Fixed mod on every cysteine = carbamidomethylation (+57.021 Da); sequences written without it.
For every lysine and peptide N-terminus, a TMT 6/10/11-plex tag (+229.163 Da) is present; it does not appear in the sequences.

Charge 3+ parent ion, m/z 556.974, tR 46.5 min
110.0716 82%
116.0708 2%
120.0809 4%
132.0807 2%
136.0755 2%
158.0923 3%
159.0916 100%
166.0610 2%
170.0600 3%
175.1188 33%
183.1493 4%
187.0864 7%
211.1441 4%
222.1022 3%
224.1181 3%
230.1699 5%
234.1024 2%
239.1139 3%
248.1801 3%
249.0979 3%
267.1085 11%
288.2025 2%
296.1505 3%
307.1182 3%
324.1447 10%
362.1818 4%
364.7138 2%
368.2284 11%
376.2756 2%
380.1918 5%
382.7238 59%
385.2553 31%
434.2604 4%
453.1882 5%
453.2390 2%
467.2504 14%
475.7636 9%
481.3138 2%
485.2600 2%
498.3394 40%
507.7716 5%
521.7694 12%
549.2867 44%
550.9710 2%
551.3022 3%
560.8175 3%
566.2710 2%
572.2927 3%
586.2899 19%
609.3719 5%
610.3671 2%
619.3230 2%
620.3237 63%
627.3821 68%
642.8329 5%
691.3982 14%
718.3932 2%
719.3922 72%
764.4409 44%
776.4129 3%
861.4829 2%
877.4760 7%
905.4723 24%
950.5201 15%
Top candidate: GFDAVWHEIPIR (99%)
PTMs: only the fixed ones
Formula: C76[13C]4H118N19[15N]O19
Calculated mass: 1667.8987 Da
Cleavages seen: 10 of 11
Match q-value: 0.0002
Observed mass: 1667.900 Da
Residues the ladder does not order: G1-F2
Assignments:
- H immonium, 110.0716
- F immonium, 120.0809
- y1-17, 158.0923
- W immonium, 159.0916
- y1, 175.1188
- int. IP-28, 183.1493
- int. IP, 211.1441
- tag ion, 230.1699
- int. HE-28, 239.1139
- int. HE-18, 249.0979
- int. HE, 267.1085
- y2, 288.2025
- int. WH-28, 296.1505
- int. WH, 324.1447
- int. HEI-18, 362.1818
- y3-17, 368.2284
- int. HEI, 380.1918
- y6^2+, 382.7238
- y3, 385.2553
- b2, 434.2604
- int. WHE, 453.1882
- y7-17^2+, 467.2504
- y7^2+, 475.7636
- y4-17, 481.3138
- y4, 498.3394
- b7^2+, 521.7694
- b3, 549.2867
- parent-18^3+, 550.9710
- parent-17^3+, 551.3022
- y9^2+, 560.8175
- int. WHEI, 566.2710
- b8^2+, 586.2899
- y5-18, 609.3719
- b4, 620.3237
- y5, 627.3821
- b9^2+, 642.8329
- a5, 691.3982
- b5, 719.3922
- y6, 764.4409
- a6, 877.4760
- b6, 905.4723
- y7, 950.5201

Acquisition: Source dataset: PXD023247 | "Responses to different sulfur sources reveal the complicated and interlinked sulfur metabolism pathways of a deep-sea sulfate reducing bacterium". The sample originates from Oceanidesulfovibrio marinus. Experimental condition: run type: fraction series; strain: CS1; material: cells. Cleaved with trypsin. Instrument: Q Exactive Plus (fragmentation by HCD).